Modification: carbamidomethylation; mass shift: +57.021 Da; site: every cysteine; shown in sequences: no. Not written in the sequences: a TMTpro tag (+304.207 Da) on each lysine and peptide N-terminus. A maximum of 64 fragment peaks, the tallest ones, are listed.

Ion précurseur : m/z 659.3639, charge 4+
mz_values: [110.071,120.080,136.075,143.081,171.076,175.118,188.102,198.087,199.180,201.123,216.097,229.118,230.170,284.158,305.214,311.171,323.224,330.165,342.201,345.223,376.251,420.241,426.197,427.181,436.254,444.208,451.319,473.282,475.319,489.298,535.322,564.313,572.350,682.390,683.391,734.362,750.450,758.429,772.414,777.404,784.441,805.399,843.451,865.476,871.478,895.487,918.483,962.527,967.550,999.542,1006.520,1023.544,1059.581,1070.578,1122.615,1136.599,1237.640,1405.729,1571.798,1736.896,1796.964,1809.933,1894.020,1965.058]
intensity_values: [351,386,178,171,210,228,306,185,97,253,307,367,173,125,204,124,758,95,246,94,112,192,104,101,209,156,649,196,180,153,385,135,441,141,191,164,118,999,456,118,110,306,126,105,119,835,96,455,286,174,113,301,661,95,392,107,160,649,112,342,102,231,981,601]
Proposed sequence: NTLDLIAPSPADVQHWVQGLR
Reliability: very high
Elemental formula: C112[13C]7H189N31[15N]2O34; Theoretical neutral mass: 2633.4250 Da; Share of listed intensity explained: 32%; Backbone bonds with an ion: 10 of 20; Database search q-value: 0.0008; Source protein: 1-phosphatidylinositol 4,5-bisphosphate phosphodiesterase delta-1 (Plcd1, Q8R3B1); Observed mass: 2633.426 Da; Order taken from the database: N1-S9, P10-A11, G19-L20
Marked peaks: 110.071 [Imm-H], 175.118 [y1], 305.214 [cleaved tag], 330.165 [TLD internal], 342.201 [LDL internal], 345.223 [y3], 473.282 [y4], 572.350 [y5], 758.429 [y6], 895.487 [y7], 1006.520 [y8-NH3], 1023.544 [y8], 1122.615 [y9], 1136.599 [b18-H2O^2+], 1237.640 [y10], 1405.729 [y12], 1571.798 [y14-H2O]

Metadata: Biological source: Mus musculus. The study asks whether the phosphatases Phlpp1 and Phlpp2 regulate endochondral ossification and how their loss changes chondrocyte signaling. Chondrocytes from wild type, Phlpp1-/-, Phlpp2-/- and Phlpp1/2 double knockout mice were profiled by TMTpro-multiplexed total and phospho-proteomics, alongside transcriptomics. Recorded for this sample: material: chondrocytes; extract: total protein (unenriched); fraction: 10. The peptides come from proteins digested with trypsin. The peptides were measured on Orbitrap Fusion Lumos.